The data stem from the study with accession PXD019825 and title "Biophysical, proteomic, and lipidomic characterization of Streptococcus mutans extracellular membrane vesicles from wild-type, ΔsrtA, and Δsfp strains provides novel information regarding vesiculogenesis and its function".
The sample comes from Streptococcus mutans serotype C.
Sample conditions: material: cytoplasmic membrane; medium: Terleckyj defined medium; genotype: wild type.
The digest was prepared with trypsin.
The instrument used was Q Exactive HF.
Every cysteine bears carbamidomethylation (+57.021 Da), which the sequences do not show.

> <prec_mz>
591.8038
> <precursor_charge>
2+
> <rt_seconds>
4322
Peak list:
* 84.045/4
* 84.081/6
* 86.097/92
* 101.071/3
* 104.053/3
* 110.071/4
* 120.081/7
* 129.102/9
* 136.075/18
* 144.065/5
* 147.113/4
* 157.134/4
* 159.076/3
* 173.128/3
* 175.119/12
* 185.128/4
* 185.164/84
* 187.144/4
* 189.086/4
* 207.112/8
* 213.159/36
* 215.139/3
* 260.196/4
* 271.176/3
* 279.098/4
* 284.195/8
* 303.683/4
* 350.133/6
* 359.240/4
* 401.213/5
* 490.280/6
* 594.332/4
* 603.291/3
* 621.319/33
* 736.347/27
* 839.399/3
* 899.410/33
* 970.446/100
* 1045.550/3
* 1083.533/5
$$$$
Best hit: VIAYDMMAIR - 0.99
Formula: C52H87N13O14S2 | Calculated mass: 1181.5937 Da | Precursor mass error: -0.5 ppm | Matched intensity: 84% | Bonds covered: 8 of 9 | Precursor neutral mass: 1181.593 Da
Fragment annotation: imm(L/I) 86.10, imm(M) 104.05, imm(Y) 136.08, int(IA-CO) 157.13, y1 175.12, int(IA) 185.13, a2 185.16, b2 213.16, y2-NH3 271.18, int(YD) 279.10, b3 284.20, int(AYD) 350.13, y3 359.24, y4 490.28, y5 621.32, y6 736.35, y7 899.41, y8 970.45, y9 1083.53